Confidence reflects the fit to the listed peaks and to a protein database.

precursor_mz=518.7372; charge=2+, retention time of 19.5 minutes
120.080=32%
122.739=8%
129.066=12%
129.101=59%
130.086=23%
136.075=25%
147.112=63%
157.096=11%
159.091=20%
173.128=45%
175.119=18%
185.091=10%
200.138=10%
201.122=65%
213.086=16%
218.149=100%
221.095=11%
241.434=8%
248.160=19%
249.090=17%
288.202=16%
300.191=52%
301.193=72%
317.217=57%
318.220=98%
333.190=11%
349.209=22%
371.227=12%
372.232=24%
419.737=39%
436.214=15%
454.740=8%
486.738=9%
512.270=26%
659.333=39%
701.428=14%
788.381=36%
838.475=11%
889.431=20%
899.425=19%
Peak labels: y1 147.11 | y1-H2O 129.10 | y5 659.33 | y6 788.38 | imm(F) 120.08 | y4 512.27 | imm(Y) 136.08 | y1-NH3 130.09 | y3 349.21 | y7 889.43 | y2 248.16 | b2 249.09 | y7-H2O++ 436.21 | a2 221.10 | b2-CH4SO 185.09 | prec-CH4SO++ 486.74
Suggested sequence: M(ox)TEFYTTK, confident
Theoretical neutral mass: 1035.4583 Da
Explained intensity: 36%
Backbone bonds with an ion: 7 of 7
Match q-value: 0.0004
Species: Caenorhabditis elegans
Neutral mass: 1035.460 Da
Order not fixed by the main ion series: none

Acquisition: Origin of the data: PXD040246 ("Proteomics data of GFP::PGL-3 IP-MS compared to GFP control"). Material from Caenorhabditis elegans was analysed. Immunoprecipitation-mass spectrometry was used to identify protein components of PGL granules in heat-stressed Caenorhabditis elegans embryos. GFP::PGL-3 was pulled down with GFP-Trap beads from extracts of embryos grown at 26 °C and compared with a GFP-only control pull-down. The peptides come from proteins digested with trypsin. Fragment spectra were generated by HCD and measured on Orbitrap Exploris 480.